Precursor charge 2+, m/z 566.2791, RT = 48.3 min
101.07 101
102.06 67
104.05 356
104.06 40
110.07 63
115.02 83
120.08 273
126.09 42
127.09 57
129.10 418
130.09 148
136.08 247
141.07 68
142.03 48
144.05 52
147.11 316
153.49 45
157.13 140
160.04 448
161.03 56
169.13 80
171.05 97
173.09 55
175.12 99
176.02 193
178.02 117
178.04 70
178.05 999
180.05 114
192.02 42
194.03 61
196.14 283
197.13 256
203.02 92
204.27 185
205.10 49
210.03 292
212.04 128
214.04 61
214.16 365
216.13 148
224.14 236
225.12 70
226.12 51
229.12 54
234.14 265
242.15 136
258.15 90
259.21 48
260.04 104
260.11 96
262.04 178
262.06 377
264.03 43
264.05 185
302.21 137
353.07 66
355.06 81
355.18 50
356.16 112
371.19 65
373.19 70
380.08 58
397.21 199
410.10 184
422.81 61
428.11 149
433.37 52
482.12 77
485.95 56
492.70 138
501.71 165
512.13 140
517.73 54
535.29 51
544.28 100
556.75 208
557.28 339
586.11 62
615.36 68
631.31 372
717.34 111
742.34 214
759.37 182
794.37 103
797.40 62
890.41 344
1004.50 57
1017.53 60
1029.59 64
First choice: QLMQSFYSK
Reliability: 99%
Close rivals: none
Chemical formula: C51H78N12O15S | Explained intensity: 40% | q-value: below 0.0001 | From protein: Homeobox protein cut-like 1 (CUX1, P39880) | Residues: 487-495 | Taxon: Homo sapiens | Precursor neutral mass: 1130.544 Da
Fragment matches:
129.10	y1-H2O
631.31	y5
214.16	a2
104.05	imm M
890.41	y7
557.28	parent-H2O^2
147.11	y1
120.08	imm F
234.14	y2
136.08	imm Y
224.14	b2-H2O
742.34	y6-NH3
397.21	y3
759.37	y6
130.09	y1-NH3
216.13	y2-H2O
242.15	b2
356.16	b3-NH3
717.34	b6-H2O
101.07	a1
544.28	y4
225.12	b2-NH3
373.19	b3
371.19	y6-H2O^2
355.18	b3-H2O

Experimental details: The sample originates from Homo sapiens. Experimental condition: strain: NB4; material: cells; extract: neutravidin pulldown of biotinylated proteins; method: BioID, label-free DDA, Q Exactive HF-X. Peptides were produced with trypsin as the protease. Fragmentation type: HCD.